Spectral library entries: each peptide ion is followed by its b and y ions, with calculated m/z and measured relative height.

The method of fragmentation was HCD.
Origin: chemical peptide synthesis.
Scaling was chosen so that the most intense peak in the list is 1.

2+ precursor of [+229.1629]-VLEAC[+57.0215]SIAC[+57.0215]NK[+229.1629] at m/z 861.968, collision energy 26
peak 329.239 / 1.000 b1
peak 376.276 / 0.250 y1
peak 442.323 / 0.500 b2
peak 571.365 / 0.750 b3
peak 642.402 / 0.500 b4
peak 650.349 / 0.250 y3
peak 721.386 / 0.500 y4
peak 802.433 / 0.250 b5
peak 889.465 / 0.250 b6
peak 921.503 / 0.250 y6
peak 1002.549 / 0.250 b7
peak 1073.586 / 0.250 b8
peak 1081.533 / 0.500 y7
peak 1152.570 / 0.500 y8
peak 1281.613 / 0.500 y9
peak 1394.697 / 0.750 y10

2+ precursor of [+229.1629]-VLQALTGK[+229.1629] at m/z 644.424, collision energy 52
peak 329.239 / 1.000 b1
peak 376.276 / 0.130 y1
peak 433.297 / 0.220 y2
peak 442.323 / 0.410 b2
peak 534.345 / 0.160 y3
peak 570.381 / 0.410 b3
peak 641.418 / 0.140 b4
peak 647.429 / 0.060 y4
peak 718.466 / 0.050 y5
peak 754.502 / 0.020 b5
peak 959.609 / 0.010 y7

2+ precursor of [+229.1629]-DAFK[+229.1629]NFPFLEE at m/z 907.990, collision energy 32
peak 148.060 / 0.010 y1
peak 277.103 / 0.030 y2
peak 345.197 / 0.200 b1
peak 390.187 / 0.040 y3
peak 416.234 / 0.080 b2
peak 517.805 / 0.230 b5(2+)
peak 563.303 / 0.060 b3
peak 591.340 / 0.850 b6(2+)
peak 634.308 / 0.210 y5
peak 639.866 / 0.210 b7(2+)
peak 713.400 / 1.000 b8(2+)
peak 769.942 / 0.710 b9(2+)
peak 781.377 / 0.040 y6
peak 834.464 / 0.730 b10(2+)
peak 920.561 / 0.040 b4
peak 1034.604 / 0.100 b5
peak 1181.672 / 0.140 b6
peak 1252.677 / 0.030 y8
peak 1399.746 / 0.020 y9
peak 1425.793 / 0.020 b8
peak 1470.783 / 0.040 y10

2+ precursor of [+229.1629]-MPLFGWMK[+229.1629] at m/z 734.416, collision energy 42
peak 361.211 / 1.000 b1
peak 376.276 / 0.520 y1
peak 458.263 / 0.140 b2
peak 507.316 / 0.410 y2
peak 571.348 / 0.150 b3
peak 693.396 / 0.130 y3
peak 718.416 / 0.080 b4
peak 750.417 / 0.290 y4
peak 775.437 / 0.090 b5
peak 897.485 / 0.200 y5
peak 961.517 / 0.030 b6
peak 1010.569 / 0.050 y6
peak 1107.622 / 0.230 y7

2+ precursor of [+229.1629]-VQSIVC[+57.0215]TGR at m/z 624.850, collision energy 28
peak 175.119 / 0.430 y1
peak 232.140 / 0.090 y2
peak 329.239 / 1.000 b1
peak 333.188 / 0.120 y3
peak 457.297 / 0.290 b2
peak 493.219 / 0.100 y4
peak 544.329 / 0.220 b3
peak 592.287 / 0.280 y5
peak 657.413 / 0.460 b4
peak 705.371 / 0.080 y6
peak 756.482 / 0.440 b5
peak 792.403 / 0.280 y7
peak 916.512 / 0.140 b6
peak 920.462 / 0.540 y8
peak 1017.560 / 0.090 b7
peak 1074.582 / 0.120 b8

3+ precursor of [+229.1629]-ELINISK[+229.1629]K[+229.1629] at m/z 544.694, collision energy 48
peak 359.213 / 1.000 b1
peak 367.270 / 0.020 y2(2+)
peak 376.276 / 0.360 y1
peak 410.786 / 0.040 y3(2+)
peak 467.328 / 0.040 y4(2+)
peak 472.297 / 0.600 b2
peak 524.350 / 0.050 y5(2+)
peak 580.892 / 0.040 y6(2+)
peak 585.381 / 0.250 b3
peak 628.903 / 0.010 b7(2+)
peak 637.434 / 0.040 y7(2+)
peak 699.424 / 0.310 b4
peak 733.534 / 0.020 y2
peak 812.508 / 0.060 b5
peak 820.566 / 0.070 y3
peak 899.540 / 0.030 b6
peak 933.650 / 0.020 y4
peak 1047.693 / 0.030 y5